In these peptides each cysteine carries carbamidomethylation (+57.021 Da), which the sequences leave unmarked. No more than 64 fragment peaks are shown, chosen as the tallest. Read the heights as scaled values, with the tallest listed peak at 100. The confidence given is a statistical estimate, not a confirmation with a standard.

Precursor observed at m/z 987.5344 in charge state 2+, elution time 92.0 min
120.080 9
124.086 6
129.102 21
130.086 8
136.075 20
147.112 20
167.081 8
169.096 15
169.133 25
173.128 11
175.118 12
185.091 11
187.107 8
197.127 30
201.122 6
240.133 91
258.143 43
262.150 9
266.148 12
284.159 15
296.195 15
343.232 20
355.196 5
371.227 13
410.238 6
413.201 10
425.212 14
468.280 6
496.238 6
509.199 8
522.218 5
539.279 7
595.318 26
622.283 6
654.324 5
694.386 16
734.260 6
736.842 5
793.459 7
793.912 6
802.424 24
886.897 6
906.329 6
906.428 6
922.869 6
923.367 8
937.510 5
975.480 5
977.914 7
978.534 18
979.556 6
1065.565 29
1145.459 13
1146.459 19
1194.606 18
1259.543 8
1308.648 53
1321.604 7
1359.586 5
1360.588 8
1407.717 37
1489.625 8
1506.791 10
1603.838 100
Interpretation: VSALPVVNESGQVVGLYSR (prob. 0.99)
Formula: C87H144N24O28; Monoisotopic mass: 1973.0582 Da; Protein: 5'-AMP-activated protein kinase subunit gamma-3 (Prkag3, Q8BGM7); Order not fixed by the main ion series: V1-S2, G11-Q12, G15-L16
Annotation:
  136.075 immonium Y
  169.096 b(2)-H2O+
  169.133 PV-CO internal
  175.118 y(1)+
  187.107 b(2)+
  197.127 PV internal
  240.133 b(3)-H2O+
  258.143 b(3)+
  262.150 y(2)+
  296.195 PVV internal
  343.232 a(4)+
  371.227 b(4)+
  410.238 PVVN internal
  425.212 y(3)+
  468.280 b(5)+
  539.279 PVVNE internal
  595.318 y(5)+
  694.386 y(6)+
  793.459 y(7)+
  793.912 y(15)-NH3++
  802.424 y(15)++
  978.534 y(9)+
  1065.565 y(10)+
  1194.606 y(11)+
  1308.648 y(12)+
  1407.717 y(13)+
  1506.791 y(14)+
  1603.838 y(15)+

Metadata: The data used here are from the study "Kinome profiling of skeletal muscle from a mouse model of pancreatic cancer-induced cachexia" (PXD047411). Biological source: Mus musculus. Recorded for this sample: strain: C57BL/6J; material: quadriceps muscle; extract: multiplexed kinase inhibitor bead enrichment. The protein sample was treated with trypsin for digestion. How were the spectra acquired? On Q Exactive HF, using HCD.